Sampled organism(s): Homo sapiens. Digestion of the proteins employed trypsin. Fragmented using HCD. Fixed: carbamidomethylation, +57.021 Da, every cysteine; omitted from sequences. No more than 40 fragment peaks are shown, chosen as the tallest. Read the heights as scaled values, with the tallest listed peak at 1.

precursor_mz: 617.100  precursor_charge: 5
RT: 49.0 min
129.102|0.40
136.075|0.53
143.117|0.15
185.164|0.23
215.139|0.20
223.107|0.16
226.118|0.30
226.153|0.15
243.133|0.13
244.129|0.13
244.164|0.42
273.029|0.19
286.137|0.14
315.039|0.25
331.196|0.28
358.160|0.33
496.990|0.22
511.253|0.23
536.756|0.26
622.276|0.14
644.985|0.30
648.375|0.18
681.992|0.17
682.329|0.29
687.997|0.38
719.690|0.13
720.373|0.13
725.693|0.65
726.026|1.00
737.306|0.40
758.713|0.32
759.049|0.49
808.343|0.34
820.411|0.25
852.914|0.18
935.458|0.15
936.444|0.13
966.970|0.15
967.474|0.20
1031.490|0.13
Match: DKSYQDAVLEDIFKKNDHDGDGFISPK [very strong, 99%]
Modified residues: none | Chemical formula: C136H205N35O47 | Share of listed intensity explained: 78% | Source protein: Peptidyl-prolyl cis-trans isomerase FKBP7 (FKBP7, Q9Y680) | Location: 186-212 | Taxon: Homo sapiens
Peak labels: 129.102 -> y1-H2O; 136.075 -> imm Y; 215.139 -> internal LE-CO; 226.118 -> b2-H2O; 226.153 -> y2-H2O; 243.133 -> internal LE; 244.129 -> b2; 244.164 -> y2; 286.137 -> internal DAV; 331.196 -> y3; 358.160 -> internal LED; 536.756 -> y10^2; 622.276 -> b5; 644.985 -> y17^3; 648.375 -> y6; 687.997 -> y18^3; 725.693 -> y19^3; 726.026 -> y19^3 isotope; 737.306 -> b6; 758.713 -> y20^3; 759.049 -> y20^3 isotope; 808.343 -> b7; 820.411 -> y8; 852.914 -> y15^2; 966.970 -> y17^2; 967.474 -> y17^2 isotope; 1031.490 -> y18^2